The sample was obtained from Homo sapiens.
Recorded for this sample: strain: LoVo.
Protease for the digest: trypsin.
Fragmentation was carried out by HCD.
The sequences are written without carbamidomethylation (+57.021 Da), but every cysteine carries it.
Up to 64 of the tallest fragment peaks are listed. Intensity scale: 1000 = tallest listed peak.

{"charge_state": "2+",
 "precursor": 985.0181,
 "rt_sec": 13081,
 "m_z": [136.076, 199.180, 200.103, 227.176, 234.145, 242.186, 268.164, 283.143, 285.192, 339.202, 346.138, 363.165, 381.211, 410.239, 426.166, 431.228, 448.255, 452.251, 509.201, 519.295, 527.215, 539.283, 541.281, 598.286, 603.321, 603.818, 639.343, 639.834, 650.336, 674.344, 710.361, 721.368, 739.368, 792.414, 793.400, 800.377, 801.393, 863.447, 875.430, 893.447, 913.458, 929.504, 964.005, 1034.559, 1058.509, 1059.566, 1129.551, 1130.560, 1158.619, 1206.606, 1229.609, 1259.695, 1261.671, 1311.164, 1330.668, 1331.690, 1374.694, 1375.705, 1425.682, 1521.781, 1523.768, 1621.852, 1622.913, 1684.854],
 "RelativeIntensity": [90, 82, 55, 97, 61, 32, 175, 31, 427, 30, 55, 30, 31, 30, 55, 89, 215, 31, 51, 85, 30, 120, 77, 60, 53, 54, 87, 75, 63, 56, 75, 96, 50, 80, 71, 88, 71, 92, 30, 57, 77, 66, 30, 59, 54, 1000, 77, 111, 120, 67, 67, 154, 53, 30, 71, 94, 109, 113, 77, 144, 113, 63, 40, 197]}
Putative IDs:
  [Carbamyl]-LKYFDTVPVAAAMCVLK 0.99
Error: +0.2 ppm
Backbone bonds with an ion: 11 of 16
Taxon: Homo sapiens
Fragment matches: 519.295 y4, 650.336 y5, 721.368 y6, 792.414 y7, 863.447 y8, 1059.566 y10, 1158.619 y11, 1259.695 y12, 1374.694 y13, 1521.781 y14, 1684.854 y15, 285.192 b2, 448.255 b3, 710.361 b5, 242.186 y2-H2O, 268.164 b2-NH3, 431.228 b3-NH3, 793.400 b6-H2O, 893.447 b7-NH3, 339.202 int(PVAA), 410.239 int(PVAAA), 426.166 int(YFD), 527.215 int(YFDT), 541.281 int(PVAAAM), 136.076 immonium Y, 1375.705 y13 isotope